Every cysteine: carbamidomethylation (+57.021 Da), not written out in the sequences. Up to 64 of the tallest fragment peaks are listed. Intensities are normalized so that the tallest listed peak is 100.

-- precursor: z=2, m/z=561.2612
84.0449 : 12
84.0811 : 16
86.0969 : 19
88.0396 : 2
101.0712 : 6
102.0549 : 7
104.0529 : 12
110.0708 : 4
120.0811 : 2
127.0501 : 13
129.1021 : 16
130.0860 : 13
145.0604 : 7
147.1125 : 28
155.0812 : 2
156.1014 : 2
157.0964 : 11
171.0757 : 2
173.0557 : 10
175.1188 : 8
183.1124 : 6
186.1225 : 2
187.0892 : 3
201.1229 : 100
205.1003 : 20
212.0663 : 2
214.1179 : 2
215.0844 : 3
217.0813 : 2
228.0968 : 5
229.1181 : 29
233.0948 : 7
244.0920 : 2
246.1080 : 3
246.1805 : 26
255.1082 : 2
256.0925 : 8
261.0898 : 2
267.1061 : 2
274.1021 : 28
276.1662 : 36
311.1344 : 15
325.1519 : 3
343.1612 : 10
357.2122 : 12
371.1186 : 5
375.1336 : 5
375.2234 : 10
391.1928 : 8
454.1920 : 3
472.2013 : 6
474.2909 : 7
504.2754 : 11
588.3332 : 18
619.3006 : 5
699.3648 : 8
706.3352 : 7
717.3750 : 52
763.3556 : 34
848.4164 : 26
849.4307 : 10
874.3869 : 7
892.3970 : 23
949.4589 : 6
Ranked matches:
* GDTMENVEVK	almost certain
Modifications: none
Precursor mass error: +0.7 ppm
Share of listed intensity explained: 45%
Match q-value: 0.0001
Precursor neutral mass: 1120.508 Da
Residues whose order the peaks leave open: G1-D2
Peak assignments: y1 (147.1125); y2 (246.1805); y3 (375.2234); y4 (474.2909); y5 (588.3332); y6 (717.3750); y7 (848.4164); y8 (949.4589); b2 (173.0557); b3 (274.1021); y1-H2O (129.1021); y1-NH3 (130.0860); y3-H2O (357.2122); y6-H2O (699.3648); b3-H2O (256.0925); a2 (145.0604); a3 (246.1080); int. ENV-H2O (325.1519); int. ENV (343.1612); int. MEN (375.1336); int. ENVE (472.2013); Imm-E-H2O (84.0449); Imm-K-NH3 (84.0811); Imm-D (88.0396); Imm-E (102.0549); Imm-M (104.0529)

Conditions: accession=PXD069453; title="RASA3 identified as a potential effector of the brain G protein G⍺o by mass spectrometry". In terms of species, the sample is from Mus musculus. Conditions of this sample: material: whole brain lysate immunoprecipitate; treatment: anti-Gαo IP, GDP; dose: 100 µM nucleotide; extract: gel plug in-gel tryptic digest. Digested with trypsin. Spectra were acquired on Q Exactive Plus.